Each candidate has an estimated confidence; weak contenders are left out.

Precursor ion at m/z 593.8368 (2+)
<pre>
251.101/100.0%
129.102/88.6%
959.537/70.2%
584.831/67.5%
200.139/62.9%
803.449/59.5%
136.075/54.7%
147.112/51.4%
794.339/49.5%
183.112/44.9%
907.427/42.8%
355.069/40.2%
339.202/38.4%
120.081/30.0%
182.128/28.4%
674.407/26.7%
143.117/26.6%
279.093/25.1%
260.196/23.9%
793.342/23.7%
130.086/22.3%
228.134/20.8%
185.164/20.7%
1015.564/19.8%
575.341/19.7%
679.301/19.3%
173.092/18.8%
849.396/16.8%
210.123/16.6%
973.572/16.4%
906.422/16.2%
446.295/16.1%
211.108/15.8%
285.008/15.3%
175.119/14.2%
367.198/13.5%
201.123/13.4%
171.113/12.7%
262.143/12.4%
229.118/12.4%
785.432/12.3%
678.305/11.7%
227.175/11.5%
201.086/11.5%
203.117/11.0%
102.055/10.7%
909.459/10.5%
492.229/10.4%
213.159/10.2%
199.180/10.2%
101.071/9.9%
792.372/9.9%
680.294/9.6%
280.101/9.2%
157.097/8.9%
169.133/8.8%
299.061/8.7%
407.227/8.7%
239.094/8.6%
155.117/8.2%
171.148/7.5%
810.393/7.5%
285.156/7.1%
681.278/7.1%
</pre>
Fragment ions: y1-18 = 129.102, y9 = 959.537, prec-18^2 = 584.831, a2 = 200.139, y7 = 803.449, y1 = 147.112, y6 = 674.407, y2 = 260.196, y1-17 = 130.086, b2 = 228.134, y5 = 575.341, b2-18 = 210.123, y4 = 446.295, b2-17 = 211.108, b4-17 = 367.198, y7-18 = 785.432, Imm-E = 102.055, b9-18 = 909.459, a1 = 101.071, b8-18 = 810.393, b3 = 285.156
Top candidate: QVGVEVESVLK, probability 0.99
Formula: C52H91N13O18; Monoisotopic mass: 1185.6605 Da; Error: -1.2 ppm; Matched intensity: 42%; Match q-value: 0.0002; Neutral mass: 1185.659 Da; Order taken from the database: Q1-V2, S8-V9

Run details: The sample under study is from Marchantia polymorpha. Experimental condition: run type: fraction series; material: thallus with rhizoids; pooled conditions: Tak-1, Tak-2, Mpfer-1, Mpmri-1; extract: strong cation exchange fractionation; fraction: SCX fraction 5. Digestion: trypsin. Acquired on Q Exactive Plus with HCD.